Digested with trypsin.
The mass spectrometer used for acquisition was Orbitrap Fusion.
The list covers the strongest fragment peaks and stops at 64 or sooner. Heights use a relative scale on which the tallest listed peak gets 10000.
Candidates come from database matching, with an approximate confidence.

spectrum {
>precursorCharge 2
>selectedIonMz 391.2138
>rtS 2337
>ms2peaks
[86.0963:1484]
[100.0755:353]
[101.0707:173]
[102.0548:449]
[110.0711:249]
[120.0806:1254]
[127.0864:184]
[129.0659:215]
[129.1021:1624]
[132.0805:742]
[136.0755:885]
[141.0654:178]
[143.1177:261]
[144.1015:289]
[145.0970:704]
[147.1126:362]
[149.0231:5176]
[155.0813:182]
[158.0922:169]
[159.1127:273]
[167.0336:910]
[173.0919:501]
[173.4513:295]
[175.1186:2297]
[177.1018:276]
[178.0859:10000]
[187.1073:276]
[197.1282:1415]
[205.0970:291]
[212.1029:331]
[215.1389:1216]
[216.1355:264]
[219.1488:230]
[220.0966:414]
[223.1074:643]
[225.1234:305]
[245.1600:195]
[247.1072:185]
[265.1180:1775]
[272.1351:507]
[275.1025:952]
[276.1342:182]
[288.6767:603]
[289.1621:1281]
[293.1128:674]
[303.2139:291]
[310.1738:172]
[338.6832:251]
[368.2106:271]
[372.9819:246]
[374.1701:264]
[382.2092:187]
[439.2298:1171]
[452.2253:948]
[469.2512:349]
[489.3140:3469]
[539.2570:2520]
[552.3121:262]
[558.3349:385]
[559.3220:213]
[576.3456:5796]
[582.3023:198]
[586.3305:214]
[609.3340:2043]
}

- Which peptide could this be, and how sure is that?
  ATGIYTR
Estimated confidence: 0.90
Other possibilities: n/a

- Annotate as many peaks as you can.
  86.0963 immonium L/I | 136.0755 immonium Y | 145.0970 a_2 | 155.0813 b_2-H2O | 158.0922 y_1-NH3 | 173.0919 b_2 | 175.1186 y_1 | 212.1029 b_3-H2O | 382.2092 prec-H2O 2+ | 439.2298 y_3 | 552.3121 y_4 | 609.3340 y_5

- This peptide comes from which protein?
  Metallo-beta-lactamase domain protein (CLOSTASPAR_02833, C0D0P6, [Clostridium] asparagiforme), residues 490 to 496.